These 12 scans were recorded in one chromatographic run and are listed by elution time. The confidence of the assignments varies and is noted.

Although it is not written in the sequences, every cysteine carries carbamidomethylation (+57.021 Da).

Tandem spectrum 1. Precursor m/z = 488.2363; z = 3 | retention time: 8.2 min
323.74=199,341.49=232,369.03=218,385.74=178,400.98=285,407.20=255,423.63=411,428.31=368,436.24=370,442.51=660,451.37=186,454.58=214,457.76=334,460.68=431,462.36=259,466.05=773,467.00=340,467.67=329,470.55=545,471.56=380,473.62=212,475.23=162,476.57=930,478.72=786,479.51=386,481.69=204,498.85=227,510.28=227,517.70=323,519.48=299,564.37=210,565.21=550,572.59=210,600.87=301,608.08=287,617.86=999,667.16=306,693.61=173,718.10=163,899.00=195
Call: unidentified

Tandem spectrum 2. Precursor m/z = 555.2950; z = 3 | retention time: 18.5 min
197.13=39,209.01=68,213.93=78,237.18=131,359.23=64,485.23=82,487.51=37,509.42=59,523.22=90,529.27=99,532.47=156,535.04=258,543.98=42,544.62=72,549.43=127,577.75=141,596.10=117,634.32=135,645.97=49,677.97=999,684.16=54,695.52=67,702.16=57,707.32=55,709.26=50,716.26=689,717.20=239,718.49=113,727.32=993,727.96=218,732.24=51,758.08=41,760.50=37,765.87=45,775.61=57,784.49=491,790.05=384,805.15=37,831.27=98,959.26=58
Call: no peptide assigned

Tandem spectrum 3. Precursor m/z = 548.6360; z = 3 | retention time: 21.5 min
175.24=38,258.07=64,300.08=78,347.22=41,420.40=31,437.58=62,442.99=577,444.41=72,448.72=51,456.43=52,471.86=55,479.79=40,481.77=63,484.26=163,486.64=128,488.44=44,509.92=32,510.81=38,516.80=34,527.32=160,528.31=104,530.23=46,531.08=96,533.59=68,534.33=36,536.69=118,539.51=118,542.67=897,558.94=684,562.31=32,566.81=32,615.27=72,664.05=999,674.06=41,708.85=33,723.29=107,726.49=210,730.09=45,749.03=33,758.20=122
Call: EGMPIGTKVTLRGER
Certainty: very strong
Formula: C69H122N22O22S | Matched intensity: 67% | Backbone bonds with an ion: 7 of 14 | Source protein: Large ribosomal subunit protein uL5 (rplE, A0A2T5IP92)
Peak identities:
175.24=38 <y1>,258.07=64 <?>,300.08=78 <b3-H2O>,347.22=41 <?>,420.40=31 <?>,437.58=62 <?>,442.99=577 <y12^3>,444.41=72 <?>,448.72=51 <?>,456.43=52 <?>,471.86=55 <?>,479.79=40 <y8^2>,481.77=63 <?>,484.26=163 <?>,486.64=128 <y13^3>,488.44=44 <?>,509.92=32 <?>,510.81=38 <?>,516.80=34 <?>,527.32=160 <?>,528.31=104 <?>,530.23=46 <y9^2>,531.08=96 <?>,533.59=68 <?>,534.33=36 <?>,536.69=118 <?>,539.51=118 <?>,542.67=897 <parent-H2O^3>,558.94=684 <y10^2>,562.31=32 <?>,566.81=32 <?>,615.27=72 <?>,664.05=999 <y12^2>,674.06=41 <?>,708.85=33 <?>,723.29=107 <?>,726.49=210 <b14-H2O^2>,730.09=45 <?>,749.03=33 <?>,758.20=122 <y14^2>

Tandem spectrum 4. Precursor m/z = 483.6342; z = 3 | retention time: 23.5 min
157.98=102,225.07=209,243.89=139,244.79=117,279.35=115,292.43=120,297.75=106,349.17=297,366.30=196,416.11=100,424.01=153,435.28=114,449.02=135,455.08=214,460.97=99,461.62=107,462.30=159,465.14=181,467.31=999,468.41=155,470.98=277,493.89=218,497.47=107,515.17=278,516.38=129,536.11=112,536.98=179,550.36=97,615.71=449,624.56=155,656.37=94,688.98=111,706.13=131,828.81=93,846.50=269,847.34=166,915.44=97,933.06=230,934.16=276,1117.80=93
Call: not identified

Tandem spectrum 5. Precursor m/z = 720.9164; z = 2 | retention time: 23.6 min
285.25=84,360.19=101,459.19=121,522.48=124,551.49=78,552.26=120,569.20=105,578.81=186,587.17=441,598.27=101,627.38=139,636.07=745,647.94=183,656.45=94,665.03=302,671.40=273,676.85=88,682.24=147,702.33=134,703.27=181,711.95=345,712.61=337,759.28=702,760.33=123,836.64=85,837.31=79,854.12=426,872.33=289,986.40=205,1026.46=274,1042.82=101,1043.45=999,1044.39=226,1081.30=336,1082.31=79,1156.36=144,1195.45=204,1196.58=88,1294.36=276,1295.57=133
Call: IAVLGDIRELGER
Certainty: very weak
Peak identities:
285.25=84 <?>,360.19=101 <?>,459.19=121 <?>,522.48=124 <?>,551.49=78 <b6-H2O>,552.26=120 <?>,569.20=105 <b6>,578.81=186 <?>,587.17=441 <?>,598.27=101 <?>,627.38=139 <?>,636.07=745 <?>,647.94=183 <?>,656.45=94 <?>,665.03=302 <?>,671.40=273 <?>,676.85=88 <?>,682.24=147 <b7>,702.33=134 <?>,703.27=181 <?>,711.95=345 <parent-H2O^2>,712.61=337 <parent-NH3^2>,759.28=702 <y6>,760.33=123 <y6+i>,836.64=85 <?>,837.31=79 <?>,854.12=426 <?>,872.33=289 <y7>,986.40=205 <?>,1026.46=274 <y9-H2O>,1042.82=101 <?>,1043.45=999 <?>,1044.39=226 <?>,1081.30=336 <?>,1082.31=79 <?>,1156.36=144 <?>,1195.45=204 <?>,1196.58=88 <?>,1294.36=276 <?>,1295.57=133 <?>

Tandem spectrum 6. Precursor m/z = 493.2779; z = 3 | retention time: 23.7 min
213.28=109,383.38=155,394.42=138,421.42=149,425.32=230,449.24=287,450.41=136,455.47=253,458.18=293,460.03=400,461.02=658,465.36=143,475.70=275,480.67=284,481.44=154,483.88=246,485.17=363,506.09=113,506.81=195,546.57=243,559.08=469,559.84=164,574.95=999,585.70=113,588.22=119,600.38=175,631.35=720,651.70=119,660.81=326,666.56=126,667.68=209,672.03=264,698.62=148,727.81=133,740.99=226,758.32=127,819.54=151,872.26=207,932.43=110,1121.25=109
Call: no confident match

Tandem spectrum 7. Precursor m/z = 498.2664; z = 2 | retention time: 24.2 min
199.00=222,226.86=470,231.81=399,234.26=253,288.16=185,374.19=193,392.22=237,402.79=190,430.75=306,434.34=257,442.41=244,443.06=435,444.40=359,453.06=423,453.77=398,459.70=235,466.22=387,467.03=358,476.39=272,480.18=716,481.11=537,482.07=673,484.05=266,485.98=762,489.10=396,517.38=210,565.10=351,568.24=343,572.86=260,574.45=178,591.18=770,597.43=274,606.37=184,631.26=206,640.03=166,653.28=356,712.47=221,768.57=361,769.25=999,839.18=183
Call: IIGFAEKM[+15.9949]A
Certainty: moderate
Peak identities:
199.00=222 <a2>,226.86=470 <b2>,231.81=399 <?>,234.26=253 <?>,288.16=185 <?>,374.19=193 <?>,392.22=237 <?>,402.79=190 <?>,430.75=306 <?>,434.34=257 <?>,442.41=244 <?>,443.06=435 <?>,444.40=359 <?>,453.06=423 <?>,453.77=398 <b8^2>,459.70=235 <?>,466.22=387 <?>,467.03=358 <?>,476.39=272 <?>,480.18=716 <?>,481.11=537 <?>,482.07=673 <?>,484.05=266 <b5-H2O>,485.98=762 <?>,489.10=396 <parent-H2O^2>,517.38=210 <?>,565.10=351 <y5>,568.24=343 <?>,572.86=260 <?>,574.45=178 <?>,591.18=770 <?>,597.43=274 <?>,606.37=184 <?>,631.26=206 <b6>,640.03=166 <?>,653.28=356 <?>,712.47=221 <?>,768.57=361 <?>,769.25=999 <y7>,839.18=183 <?>

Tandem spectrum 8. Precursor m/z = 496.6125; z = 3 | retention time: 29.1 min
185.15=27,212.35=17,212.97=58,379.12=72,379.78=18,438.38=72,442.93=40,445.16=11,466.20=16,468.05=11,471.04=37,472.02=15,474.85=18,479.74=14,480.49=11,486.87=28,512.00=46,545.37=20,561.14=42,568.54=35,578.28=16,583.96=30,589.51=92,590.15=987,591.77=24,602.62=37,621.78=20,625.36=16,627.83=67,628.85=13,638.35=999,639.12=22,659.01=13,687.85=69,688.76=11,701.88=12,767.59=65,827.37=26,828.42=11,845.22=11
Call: no peptide assigned

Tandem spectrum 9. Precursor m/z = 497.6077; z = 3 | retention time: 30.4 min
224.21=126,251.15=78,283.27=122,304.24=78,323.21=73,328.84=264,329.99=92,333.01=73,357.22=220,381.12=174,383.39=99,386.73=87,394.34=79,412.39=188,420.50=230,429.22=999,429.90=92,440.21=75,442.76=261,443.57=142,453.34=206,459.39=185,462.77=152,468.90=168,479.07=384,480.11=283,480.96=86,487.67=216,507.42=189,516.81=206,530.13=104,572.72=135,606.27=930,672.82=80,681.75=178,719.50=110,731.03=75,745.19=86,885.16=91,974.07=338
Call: not identified

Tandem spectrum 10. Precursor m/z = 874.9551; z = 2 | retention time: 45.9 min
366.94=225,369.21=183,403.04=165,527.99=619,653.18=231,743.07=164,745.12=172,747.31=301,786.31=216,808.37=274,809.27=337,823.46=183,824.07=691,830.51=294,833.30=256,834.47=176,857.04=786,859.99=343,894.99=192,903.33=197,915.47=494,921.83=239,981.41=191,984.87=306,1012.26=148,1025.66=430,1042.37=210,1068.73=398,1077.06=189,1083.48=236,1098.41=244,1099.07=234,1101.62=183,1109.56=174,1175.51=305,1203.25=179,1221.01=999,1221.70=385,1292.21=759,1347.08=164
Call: no confident match

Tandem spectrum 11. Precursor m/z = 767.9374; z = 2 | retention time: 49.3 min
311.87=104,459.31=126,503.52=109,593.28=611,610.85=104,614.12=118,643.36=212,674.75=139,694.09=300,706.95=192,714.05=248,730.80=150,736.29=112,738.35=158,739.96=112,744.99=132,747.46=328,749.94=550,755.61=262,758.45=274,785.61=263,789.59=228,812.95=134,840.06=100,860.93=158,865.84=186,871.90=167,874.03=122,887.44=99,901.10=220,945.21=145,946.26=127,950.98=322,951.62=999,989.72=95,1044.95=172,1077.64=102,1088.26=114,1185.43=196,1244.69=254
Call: ADYPLTPIIFISGK
Certainty: weak
Peak identities:
311.87=104 <?>,459.31=126 <?>,503.52=109 <?>,593.28=611 <y11^2>,610.85=104 <?>,614.12=118 <?>,643.36=212 <b6-H2O>,674.75=139 <?>,694.09=300 <?>,706.95=192 <?>,714.05=248 <?>,730.80=150 <?>,736.29=112 <?>,738.35=158 <?>,739.96=112 <?>,744.99=132 <?>,747.46=328 <?>,749.94=550 <?>,755.61=262 <?>,758.45=274 <b7>,785.61=263 <?>,789.59=228 <?>,812.95=134 <?>,840.06=100 <?>,860.93=158 <?>,865.84=186 <?>,871.90=167 <?>,874.03=122 <?>,887.44=99 <?>,901.10=220 <?>,945.21=145 <?>,946.26=127 <?>,950.98=322 <?>,951.62=999 <?>,989.72=95 <?>,1044.95=172 <?>,1077.64=102 <?>,1088.26=114 <?>,1185.43=196 <?>,1244.69=254 <b11>

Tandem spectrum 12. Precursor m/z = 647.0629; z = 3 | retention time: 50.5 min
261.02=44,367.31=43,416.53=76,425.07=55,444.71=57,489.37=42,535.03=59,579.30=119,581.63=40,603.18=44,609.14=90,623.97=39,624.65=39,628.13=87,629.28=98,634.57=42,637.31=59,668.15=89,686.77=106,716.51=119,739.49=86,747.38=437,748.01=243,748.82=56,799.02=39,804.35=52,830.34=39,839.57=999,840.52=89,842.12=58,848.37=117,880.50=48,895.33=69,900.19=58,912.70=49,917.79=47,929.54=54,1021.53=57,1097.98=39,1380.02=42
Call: no confident match

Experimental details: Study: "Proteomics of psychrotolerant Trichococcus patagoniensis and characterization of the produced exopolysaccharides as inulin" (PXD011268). Organism of origin: Trichococcus patagoniensis. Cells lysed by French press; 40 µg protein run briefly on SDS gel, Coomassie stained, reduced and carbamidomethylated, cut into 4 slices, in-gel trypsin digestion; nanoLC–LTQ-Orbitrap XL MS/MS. Sample details: strain: DSM 18806T; material: cells; treatment: growth at 0 °C; extract: French press lysate, in-gel tryptic digest; fraction: gel slice d. The protein sample was treated with trypsin for digestion. The experiment used CID for fragmentation. Fragments were measured at unit resolution, so match them within 0.5 m/z.